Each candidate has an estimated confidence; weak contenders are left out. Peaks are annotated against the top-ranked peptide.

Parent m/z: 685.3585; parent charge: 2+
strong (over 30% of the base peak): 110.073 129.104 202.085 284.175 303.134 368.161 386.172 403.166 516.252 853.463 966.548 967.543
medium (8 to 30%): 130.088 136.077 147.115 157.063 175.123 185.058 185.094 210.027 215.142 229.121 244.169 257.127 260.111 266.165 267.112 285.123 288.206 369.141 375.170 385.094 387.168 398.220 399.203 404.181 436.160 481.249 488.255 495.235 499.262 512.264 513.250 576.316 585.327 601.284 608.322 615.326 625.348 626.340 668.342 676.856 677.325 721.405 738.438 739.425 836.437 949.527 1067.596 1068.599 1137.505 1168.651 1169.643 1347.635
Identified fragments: 110.073 -> immonium H; 129.104 -> y1-H2O; 130.088 -> y1-NH3; 147.115 -> y1; 185.058 -> b2-NH3; 202.085 -> b2; 215.142 -> TI internal; 229.121 -> ID internal; 266.165 -> y2-H2O; 284.175 -> y2; 285.123 -> b3-H2O; 303.134 -> b3; 386.172 -> b4-H2O; 398.220 -> y3; 404.181 -> b4; 495.235 -> y4-NH3; 499.262 -> b5-H2O; 512.264 -> y4; 576.316 -> y10-NH3^2; 608.322 -> y5-NH3; 625.348 -> y5; 676.856 -> p-NH3^2; 721.405 -> y6-NH3; 738.438 -> y6; 836.437 -> y7-NH3; 853.463 -> y7; 949.527 -> y8-NH3; 966.548 -> y8; 967.543 -> y8 13C; 1067.596 -> y9; 1068.599 -> y9 13C; 1168.651 -> y10
Shortlist: {"SNTTIDLLNNHK": "probable, 90%"}
Modified residues: none
Formula: C57H96N18O21
Calculated monoisotopic mass: 1368.6997 Da
Mass error: +2.0 ppm
Intensity explained: 60%
Precursor neutral mass: 1368.702 Da
Order not shown by the fragments: S1-N2

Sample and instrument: Digestion was done with trypsin. The measurements used Q Exactive HF-X as the mass spectrometer and HCD for fragmentation.